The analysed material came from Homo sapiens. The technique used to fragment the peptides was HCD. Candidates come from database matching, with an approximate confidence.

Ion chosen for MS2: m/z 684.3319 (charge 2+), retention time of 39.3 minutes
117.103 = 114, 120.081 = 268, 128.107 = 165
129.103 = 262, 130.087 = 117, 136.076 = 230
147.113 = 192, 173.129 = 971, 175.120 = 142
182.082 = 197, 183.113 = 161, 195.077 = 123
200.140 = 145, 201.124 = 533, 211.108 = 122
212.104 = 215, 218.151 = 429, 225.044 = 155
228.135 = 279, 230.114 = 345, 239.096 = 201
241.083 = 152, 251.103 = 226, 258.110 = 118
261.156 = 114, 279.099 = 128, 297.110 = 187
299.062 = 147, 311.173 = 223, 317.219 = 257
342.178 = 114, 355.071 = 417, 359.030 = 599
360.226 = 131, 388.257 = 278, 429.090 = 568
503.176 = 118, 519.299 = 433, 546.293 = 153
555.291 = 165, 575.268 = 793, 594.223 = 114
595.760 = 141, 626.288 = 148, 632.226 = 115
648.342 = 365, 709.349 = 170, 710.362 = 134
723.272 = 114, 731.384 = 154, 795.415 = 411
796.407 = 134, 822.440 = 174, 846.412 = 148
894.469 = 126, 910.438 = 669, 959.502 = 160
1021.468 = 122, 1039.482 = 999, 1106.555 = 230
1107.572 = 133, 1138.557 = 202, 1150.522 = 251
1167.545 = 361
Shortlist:
* VTQEDFEMAVAK (almost certain)
Modifications: none
Formula: C59H94N14O21S
Monoisotopic mass: 1366.6439 Da
Matched intensity: 56%
Backbone bonds with an ion: 10 of 11
Protein match: 26S proteasome regulatory subunit 8 (PSMC5, P62195)
Location: 378-389
Measured neutral mass: 1366.649 Da
Order taken from the database: V1-T2
Interpreted peaks: immonium F at 120.081, y1-H2O at 129.103, y1-NH3 at 130.087, y1 at 147.113, a2 at 173.129, b2-H2O at 183.113, y2-H2O at 200.140, b2 at 201.124, int. TQ-H2O at 212.104, y2 at 218.151, int. TQ at 230.114, int. QE at 258.110, b3-H2O at 311.173, y3 at 317.219, y4 at 388.257, y5 at 519.299, y10-H2O²⁺ at 575.268, y11-NH3²⁺ at 626.288, y6 at 648.342, y7 at 795.415, y8 at 910.438, y9-H2O at 1021.468, y9 at 1039.482, b10 at 1150.522, y10 at 1167.545